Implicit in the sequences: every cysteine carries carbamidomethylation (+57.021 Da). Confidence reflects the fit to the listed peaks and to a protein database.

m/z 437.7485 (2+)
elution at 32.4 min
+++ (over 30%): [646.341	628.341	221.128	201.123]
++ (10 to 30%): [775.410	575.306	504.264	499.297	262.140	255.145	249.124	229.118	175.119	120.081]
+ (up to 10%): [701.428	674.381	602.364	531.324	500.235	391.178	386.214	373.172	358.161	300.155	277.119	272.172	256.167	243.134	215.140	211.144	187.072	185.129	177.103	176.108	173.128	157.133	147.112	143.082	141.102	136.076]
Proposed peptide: VTVADIEK
Match confidence: almost certain
Formula: C38H67N9O14
Theoretical neutral mass: 873.4807 Da
Precursor error: +1.9 ppm
Share of listed intensity explained: 29%
Bonds covered: 5 of 7
Protein match: Glutamine-rich protein 2 (QRICH2, Q9H0J4)
Organism: Homo sapiens
Precursor neutral mass: 873.482 Da
Order not shown by the fragments: D5-E7
Fragment assignments: b2 201.123; y5 575.306; y4 504.264; y7 775.410; y1 147.112; a2 173.128; internal ADI 300.155; internal DIE 358.161; y6 674.381

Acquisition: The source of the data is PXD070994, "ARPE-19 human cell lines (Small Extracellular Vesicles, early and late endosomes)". The sample derives from Homo sapiens. The proteins underwent trypsin digestion. Data were collected on Q Exactive HF.